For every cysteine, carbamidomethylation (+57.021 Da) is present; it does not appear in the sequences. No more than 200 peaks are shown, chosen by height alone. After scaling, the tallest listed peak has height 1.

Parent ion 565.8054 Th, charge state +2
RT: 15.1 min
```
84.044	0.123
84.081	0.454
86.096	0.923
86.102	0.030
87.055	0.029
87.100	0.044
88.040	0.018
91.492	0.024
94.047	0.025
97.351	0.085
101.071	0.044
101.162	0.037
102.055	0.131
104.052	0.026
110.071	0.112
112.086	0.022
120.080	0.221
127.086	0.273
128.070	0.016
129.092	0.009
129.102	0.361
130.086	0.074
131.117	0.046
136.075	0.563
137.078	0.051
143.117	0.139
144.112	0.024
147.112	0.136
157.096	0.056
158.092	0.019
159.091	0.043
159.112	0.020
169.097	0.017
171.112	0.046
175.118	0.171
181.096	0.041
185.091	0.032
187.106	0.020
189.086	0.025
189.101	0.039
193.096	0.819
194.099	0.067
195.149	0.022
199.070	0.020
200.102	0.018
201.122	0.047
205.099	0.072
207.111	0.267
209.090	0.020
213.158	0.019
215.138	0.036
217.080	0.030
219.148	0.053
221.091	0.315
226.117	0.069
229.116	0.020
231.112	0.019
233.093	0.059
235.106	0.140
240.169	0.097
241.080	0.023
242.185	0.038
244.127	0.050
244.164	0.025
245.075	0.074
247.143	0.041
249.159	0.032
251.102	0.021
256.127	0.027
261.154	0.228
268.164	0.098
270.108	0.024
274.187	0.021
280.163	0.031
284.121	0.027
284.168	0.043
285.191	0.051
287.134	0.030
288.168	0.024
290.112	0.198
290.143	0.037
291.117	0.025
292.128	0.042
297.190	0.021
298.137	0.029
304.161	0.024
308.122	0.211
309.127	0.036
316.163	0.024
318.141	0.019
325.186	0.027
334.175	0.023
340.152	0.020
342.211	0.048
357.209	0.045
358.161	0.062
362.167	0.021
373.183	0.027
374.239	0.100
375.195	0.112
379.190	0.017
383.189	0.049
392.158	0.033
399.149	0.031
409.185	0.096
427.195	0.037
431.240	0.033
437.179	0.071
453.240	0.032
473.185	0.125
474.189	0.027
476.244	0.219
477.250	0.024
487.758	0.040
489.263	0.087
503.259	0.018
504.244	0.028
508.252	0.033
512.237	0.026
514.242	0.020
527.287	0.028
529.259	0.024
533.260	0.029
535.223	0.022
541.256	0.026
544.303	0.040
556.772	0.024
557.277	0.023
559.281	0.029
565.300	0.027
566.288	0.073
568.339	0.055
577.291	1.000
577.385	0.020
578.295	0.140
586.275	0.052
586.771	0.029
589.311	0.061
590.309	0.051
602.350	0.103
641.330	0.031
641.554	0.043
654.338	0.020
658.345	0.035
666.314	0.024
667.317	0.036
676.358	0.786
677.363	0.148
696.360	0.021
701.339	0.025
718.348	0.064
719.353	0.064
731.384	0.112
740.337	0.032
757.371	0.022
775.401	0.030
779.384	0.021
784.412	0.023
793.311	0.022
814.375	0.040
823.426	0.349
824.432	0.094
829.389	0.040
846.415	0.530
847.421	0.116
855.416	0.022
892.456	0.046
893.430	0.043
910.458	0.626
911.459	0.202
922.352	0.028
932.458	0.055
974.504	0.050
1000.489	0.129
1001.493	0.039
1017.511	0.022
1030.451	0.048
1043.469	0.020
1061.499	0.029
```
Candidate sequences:
* [Carbamyl]-LKDELDINK (likely, 65%)
* LK[Carbamyl]DELDINK (long shot, 20%)
Localization is not certain.
Protein match: B-cell receptor-associated protein (BCAP31, A0A8C0T297); Taxon: Canis lupus; Observed mass: 1129.596 Da
Assignments (first sequence):
m/z 84.04: E-H2O immonium
m/z 84.08: K-NH3 immonium
m/z 86.10: L/I immonium
m/z 87.06: N immonium
m/z 87.10: L/I immonium M+1
m/z 88.04: D immonium
m/z 102.06: E immonium
m/z 129.10: a1
m/z 130.09: y1-NH3
m/z 147.11: y1
m/z 157.10: b1
m/z 244.13: y2-NH3
m/z 256.13: b4-H2O 2+
m/z 261.15: y2
m/z 268.16: b2-NH3
m/z 285.19: b2
m/z 357.21: y3-NH3
m/z 358.16: DEL internal
m/z 374.24: y3
m/z 379.19: b6 2+
m/z 383.19: b3-NH3
m/z 473.19: DELD internal
m/z 474.19: DELD internal M+1
m/z 487.76: y8 2+
m/z 489.26: y4
m/z 512.24: b4-NH3
m/z 529.26: b4
m/z 602.35: y5
m/z 731.38: y6
m/z 740.34: b6-NH3
m/z 757.37: b6
m/z 829.39: y7-NH3
m/z 846.42: y7
m/z 847.42: y7 M+1
m/z 974.50: y8

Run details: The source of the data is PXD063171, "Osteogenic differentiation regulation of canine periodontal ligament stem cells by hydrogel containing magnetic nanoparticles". Origin (species): Canis lupus lupus. The digesting enzyme was trypsin. Measurements were performed with Q Exactive as the instrument.